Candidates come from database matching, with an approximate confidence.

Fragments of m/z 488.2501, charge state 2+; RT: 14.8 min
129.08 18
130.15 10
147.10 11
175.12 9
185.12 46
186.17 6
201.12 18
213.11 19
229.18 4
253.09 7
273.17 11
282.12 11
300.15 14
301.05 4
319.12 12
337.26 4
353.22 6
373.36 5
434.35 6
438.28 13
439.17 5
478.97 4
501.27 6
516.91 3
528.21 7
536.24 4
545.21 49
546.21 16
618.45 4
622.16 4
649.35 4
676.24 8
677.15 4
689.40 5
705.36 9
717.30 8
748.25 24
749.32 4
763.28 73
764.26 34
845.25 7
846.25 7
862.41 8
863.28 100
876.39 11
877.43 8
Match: VLSMPEGSR, almost certain, 99%
Modifications: none
Theoretical neutral mass: 974.4855 Da
Mass error: +0.1 ppm
Share of listed intensity explained: 50%
Backbone bonds with an ion: 6 of 8
Stretches of unproven order: P5-E6, G7-S8
Annotation: y(1) = 175.12, a(2) = 185.12, b(2) = 213.11, y(5)++ = 273.17, b(3)-H2O = 282.12, b(3) = 300.15, y(3) = 319.12, y(5) = 545.21, y(5) iso1 = 546.21, y(6) = 676.24, y(6) iso1 = 677.15, y(7) = 763.28, y(7) iso1 = 764.26, y(8) = 876.39, y(8) iso1 = 877.43

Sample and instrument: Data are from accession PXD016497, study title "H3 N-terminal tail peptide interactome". Sample origin: Xenopus laevis. Experimental condition: material: egg extract; extract: biotinylated H3.3 N-terminal tail peptide pull-down, streptavidin beads. Digest: trypsin. Mass spectrometer Orbitrap Fusion, fragmentation HCD. Expect fragment mass errors of up to 0.5 m/z.